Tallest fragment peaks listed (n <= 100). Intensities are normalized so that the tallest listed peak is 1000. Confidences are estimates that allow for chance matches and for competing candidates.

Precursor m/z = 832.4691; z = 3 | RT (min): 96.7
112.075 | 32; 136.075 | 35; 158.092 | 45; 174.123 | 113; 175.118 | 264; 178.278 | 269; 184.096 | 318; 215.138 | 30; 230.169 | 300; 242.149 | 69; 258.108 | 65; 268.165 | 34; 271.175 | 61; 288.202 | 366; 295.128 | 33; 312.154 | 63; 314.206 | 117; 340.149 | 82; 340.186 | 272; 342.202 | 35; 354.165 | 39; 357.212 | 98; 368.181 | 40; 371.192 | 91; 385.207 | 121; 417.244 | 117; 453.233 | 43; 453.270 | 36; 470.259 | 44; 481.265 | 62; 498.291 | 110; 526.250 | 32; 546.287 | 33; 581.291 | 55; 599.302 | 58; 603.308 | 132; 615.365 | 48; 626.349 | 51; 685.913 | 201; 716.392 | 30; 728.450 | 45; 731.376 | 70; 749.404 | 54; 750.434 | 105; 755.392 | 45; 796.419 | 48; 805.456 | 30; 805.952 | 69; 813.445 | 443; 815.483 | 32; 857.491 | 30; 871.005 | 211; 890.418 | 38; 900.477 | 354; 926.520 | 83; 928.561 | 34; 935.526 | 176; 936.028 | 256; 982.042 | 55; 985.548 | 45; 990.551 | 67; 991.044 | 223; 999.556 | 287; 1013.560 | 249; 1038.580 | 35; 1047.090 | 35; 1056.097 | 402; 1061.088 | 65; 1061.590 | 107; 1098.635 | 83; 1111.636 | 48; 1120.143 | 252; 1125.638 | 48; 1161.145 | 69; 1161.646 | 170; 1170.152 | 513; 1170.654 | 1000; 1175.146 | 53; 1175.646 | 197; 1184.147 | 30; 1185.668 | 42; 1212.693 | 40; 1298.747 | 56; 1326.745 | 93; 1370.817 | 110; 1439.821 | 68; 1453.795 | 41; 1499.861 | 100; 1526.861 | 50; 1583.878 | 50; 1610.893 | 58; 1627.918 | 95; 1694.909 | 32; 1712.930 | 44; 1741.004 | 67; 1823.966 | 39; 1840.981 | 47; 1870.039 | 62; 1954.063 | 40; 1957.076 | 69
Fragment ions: y12 (1627.918), y17(2+) (1056.097), b4 (385.207), y12-NH3 (1610.893), y12-H2O(2+) (805.456), y12-NH3(2+) (805.952), y17-H2O(2+) (1047.090), a4 (357.212), tag ion (230.169)
Suggested sequence: GDIVTVVSPALLDRETLENPK[TMT6plex]
Assignment confidence: very weak
Alternatives: [TMT6plex]-VNALPASGRLDAATLAAMNRPR selected as M+1 (very weak)
More than one peptide fits the precursor and some of the fragments.

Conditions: Species in the dataset: Canis lupus familiaris and Angiostrongylus vasorum. The sample: material: serum; health: healthy; tmt channels: Angiostrongylus vasorum ESP-treated and PBS control, 5 dogs each; extract: post-polymer N-terminal peptides (TAILS). Peptides were generated by digestion with trypsin. Spectra were acquired by HCD fragmentation; the instrument was Orbitrap Fusion Lumos.